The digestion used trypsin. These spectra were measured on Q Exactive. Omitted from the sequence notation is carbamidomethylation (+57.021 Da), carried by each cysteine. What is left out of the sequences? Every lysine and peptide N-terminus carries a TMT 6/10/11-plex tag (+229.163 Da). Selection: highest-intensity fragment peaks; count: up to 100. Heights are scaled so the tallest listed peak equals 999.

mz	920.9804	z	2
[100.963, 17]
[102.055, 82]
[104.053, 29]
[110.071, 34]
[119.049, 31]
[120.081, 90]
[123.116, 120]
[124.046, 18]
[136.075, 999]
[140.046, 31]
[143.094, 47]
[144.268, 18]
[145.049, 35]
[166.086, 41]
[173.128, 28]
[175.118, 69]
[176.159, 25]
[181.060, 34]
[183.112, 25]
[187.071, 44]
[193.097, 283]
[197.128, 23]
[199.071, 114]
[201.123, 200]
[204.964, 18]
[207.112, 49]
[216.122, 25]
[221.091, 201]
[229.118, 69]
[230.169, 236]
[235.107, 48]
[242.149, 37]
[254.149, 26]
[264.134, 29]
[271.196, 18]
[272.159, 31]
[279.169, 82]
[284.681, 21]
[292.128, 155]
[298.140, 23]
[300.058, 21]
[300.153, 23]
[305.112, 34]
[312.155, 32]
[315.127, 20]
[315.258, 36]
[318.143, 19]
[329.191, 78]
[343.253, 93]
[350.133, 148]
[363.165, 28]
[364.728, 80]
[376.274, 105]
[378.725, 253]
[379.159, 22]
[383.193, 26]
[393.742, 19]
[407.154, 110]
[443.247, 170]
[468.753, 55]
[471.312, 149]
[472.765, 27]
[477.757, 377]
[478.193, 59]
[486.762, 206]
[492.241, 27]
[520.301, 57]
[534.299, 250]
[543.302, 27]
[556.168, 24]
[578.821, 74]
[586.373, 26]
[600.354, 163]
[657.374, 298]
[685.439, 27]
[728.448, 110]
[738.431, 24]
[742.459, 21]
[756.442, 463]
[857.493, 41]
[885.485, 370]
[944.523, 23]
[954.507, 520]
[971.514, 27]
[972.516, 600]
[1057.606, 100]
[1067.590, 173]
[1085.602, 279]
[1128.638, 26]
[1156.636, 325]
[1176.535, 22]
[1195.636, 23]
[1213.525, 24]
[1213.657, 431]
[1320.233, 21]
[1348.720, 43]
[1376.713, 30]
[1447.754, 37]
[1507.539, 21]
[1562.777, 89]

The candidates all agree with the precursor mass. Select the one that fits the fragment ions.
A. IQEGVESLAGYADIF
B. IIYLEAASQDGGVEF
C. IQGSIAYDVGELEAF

(A)

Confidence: near certain
Peaks accounted for: 166.086: y1 | 279.169: y2 | 343.253: b1 | 471.312: b2 | 600.354: b3 | 657.374: b4 | 756.442: b5 | 885.485: b6 | 972.516: b7 | 1085.602: b8 | 1156.636: b9 | 1213.657: b10 | 1376.713: b11 | 1447.754: b12 | 1562.777: b13 | 738.431: b5-H2O | 954.507: b7-H2O | 1067.590: b8-H2O | 1195.636: b10-H2O | 315.258: a1 | 728.448: a5 | 857.493: a6 | 944.523: a7 | 1057.606: a8 | 1128.638: a9 | 1348.720: a11 | 173.128: int SL-CO | 183.112: int SL-H2O | 187.071: int EG | 193.097: int GY-CO | 201.123: int SL | 207.112: int YA-CO | 221.091: int GY | 229.118: int VE | 235.107: int YA | 242.149: int LAG | 254.149: int SLA-H2O | 272.159: int SLA | 292.128: int AGY | 300.153: int ADI | 315.127: int QEG | 350.133: int YAD | 363.165: int AGYA | 407.154: int GYAD | 102.055: imm E | 120.081: imm F | 136.075: imm Y | 230.169: tag ion